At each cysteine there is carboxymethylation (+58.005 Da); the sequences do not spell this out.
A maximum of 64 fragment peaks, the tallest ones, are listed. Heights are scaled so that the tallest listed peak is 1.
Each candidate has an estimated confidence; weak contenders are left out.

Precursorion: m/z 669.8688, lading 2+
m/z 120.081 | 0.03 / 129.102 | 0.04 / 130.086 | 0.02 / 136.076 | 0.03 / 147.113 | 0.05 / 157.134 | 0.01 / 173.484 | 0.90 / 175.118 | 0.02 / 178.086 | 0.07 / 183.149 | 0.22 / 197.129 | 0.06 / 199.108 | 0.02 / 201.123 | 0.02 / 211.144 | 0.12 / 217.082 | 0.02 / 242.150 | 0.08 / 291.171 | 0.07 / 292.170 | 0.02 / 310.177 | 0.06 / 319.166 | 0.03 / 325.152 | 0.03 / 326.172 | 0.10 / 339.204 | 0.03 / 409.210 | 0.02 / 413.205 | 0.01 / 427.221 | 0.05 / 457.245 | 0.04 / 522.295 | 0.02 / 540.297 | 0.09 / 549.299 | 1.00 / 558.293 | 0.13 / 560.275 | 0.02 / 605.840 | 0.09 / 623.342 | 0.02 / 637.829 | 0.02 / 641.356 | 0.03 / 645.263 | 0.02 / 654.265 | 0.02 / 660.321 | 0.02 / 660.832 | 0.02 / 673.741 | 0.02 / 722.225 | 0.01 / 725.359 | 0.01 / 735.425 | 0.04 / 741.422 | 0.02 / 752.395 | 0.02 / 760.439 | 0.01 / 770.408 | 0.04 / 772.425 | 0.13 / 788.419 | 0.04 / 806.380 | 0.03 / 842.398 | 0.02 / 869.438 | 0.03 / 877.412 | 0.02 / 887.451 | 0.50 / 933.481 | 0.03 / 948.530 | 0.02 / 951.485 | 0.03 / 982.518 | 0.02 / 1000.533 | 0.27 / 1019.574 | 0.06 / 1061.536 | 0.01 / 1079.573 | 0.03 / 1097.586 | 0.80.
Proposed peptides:
#1 GALPLDTITFYK	firm, 99%
Modifications: none
Calculated monoisotopic mass: 1337.7231 Da
Explained intensity: 68%
Backbone bonds with an ion: 10 of 11
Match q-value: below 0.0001
Protein match: Endoplasmic reticulum resident protein 29 (ERP29, F1RJM2)
Protein positions: 37-48
Protein's organism: Sus scrofa
Order not fixed by the main ion series: T7-I8
Fragment annotation:
- 147.113: y1
- 310.177: y2
- 457.245: y3
- 558.293: y4
- 772.425: y6
- 887.451: y7
- 1000.533: y8
- 1097.586: y9
- 549.299: y9^2
- 605.840: y10^2
- 641.356: y11^2
- 242.150: b3
- 339.204: b4
- 129.102: y1-H2O
- 130.086: y1-NH3
- 869.438: y7-H2O
- 982.518: y8-H2O
- 1079.573: y9-H2O
- 540.297: y9-H2O^2
- 183.149: int(LP-CO)
- 211.144: int(LP)
- 217.082: int(DT)
- 326.172: int(PLD)
- 427.221: int(PLDT)
- 120.081: immonium F
- 136.076: immonium Y

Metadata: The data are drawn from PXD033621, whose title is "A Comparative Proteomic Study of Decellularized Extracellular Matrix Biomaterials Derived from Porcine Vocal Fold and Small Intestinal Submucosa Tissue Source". The sample under study is from Sus scrofa. Sample details: material: vocal fold; treatment: native (not decellularized). The proteins were cleaved with trypsin. Recorded on Orbitrap Fusion.